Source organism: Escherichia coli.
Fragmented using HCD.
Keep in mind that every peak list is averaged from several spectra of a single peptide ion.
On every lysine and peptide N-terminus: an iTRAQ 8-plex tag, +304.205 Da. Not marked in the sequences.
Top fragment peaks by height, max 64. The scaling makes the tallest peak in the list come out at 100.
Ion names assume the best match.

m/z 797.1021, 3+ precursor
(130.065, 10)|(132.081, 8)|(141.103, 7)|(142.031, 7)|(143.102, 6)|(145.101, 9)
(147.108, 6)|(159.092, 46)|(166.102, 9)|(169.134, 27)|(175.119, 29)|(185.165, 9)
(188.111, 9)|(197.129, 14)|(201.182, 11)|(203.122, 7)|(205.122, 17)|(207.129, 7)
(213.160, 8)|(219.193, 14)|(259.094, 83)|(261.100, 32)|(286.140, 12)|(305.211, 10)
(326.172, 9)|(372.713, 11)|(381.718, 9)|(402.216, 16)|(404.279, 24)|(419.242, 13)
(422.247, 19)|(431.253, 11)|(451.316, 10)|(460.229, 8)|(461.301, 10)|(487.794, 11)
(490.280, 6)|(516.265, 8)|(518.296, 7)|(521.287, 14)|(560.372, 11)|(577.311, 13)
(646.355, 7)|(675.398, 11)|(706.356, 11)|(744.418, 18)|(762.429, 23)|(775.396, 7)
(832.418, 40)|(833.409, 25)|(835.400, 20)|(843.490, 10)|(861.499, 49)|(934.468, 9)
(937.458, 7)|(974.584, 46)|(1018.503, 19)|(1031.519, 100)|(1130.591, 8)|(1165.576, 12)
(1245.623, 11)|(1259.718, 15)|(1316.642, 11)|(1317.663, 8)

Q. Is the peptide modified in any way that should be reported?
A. No, nothing to report.

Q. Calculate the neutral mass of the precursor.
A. First m/z − 1.00728, then × 3: 2388.284 Da.

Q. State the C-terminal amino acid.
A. R, arginine.

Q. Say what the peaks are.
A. 175.119 = y1 +R; 419.242 = y3 +PF; 490.280 = y4 +A; 577.311 = y5 +S; 706.356 = y6 +E; 835.400 = y7 +E; 934.468 = y8 +V; 1031.519 = y9 +P; 516.265 = y9^2; 1130.591 = y10 +V; 1245.623 = y11 +D; 1316.642 = y12 +A; 404.279 = b1 +V; 461.301 = b2 +G; 560.372 = b3 +V; 675.398 = b4 +D; 762.429 = b5 +S; 861.499 = b6 +V; 974.584 = b7 +L; 1259.718 = b10 +VAD; 402.216 = y3-NH3; 744.418 = b5-H2O; 843.490 = b6-H2O; 169.134 = internal VP-CO; 185.165 = internal VL-CO; 197.129 = internal VP; 213.160 = internal VL; 259.094 = internal EE; 286.140 = internal VAD; 326.172 = internal PVE; 305.211 = cleaved tag; 1317.663 = y12 13C

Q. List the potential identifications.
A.
#1 VGVDSVLVADVPVEESAPFR - firm